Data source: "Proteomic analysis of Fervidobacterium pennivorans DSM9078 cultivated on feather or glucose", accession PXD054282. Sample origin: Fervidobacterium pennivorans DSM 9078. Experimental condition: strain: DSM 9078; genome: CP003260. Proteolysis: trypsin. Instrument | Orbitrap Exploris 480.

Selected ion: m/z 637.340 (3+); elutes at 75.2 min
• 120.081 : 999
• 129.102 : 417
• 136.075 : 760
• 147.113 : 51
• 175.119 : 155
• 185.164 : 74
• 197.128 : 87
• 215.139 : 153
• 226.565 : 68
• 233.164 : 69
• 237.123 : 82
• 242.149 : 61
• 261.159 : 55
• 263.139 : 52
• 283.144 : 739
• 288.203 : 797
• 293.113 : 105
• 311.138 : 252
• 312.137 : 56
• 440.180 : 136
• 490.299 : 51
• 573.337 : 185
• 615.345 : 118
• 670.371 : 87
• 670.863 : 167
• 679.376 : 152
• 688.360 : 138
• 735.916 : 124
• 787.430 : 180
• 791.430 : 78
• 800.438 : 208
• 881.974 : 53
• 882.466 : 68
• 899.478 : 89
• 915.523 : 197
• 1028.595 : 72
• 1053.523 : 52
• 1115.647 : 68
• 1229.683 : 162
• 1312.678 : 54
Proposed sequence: FYEIQGGSIKVDGIDIR
Assignment confidence: 0.99
Chemical formula: C86H136N22O27
Bond coverage: 12 of 16
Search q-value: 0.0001
Protein: ABC-type multidrug transport system, ATPase and permease component (Ferpe_0389, H9UAI6)
Protein's organism: Fervidobacterium pennivorans
Measured neutral mass: 1908.998 Da
Residues the ladder does not order: S8-I9, G13-D15
Fragment annotation: 120.081 [immonium F], 136.075 [immonium Y], 175.119 [y1], 242.149 [IQ internal], 283.144 [a2], 288.203 [y2], 293.113 [YE internal], 311.138 [b2], 440.180 [b3], 573.337 [y5], 615.345 [y12++], 670.371 [y13-H2O++], 670.863 [y13-NH3++], 679.376 [y13++], 688.360 [y6], 735.916 [y14++], 787.430 [y7], 791.430 [y15-H2O++], 800.438 [y15++], 881.974 [y16++], 915.523 [y8], 1115.647 [y10], 1229.683 [y12]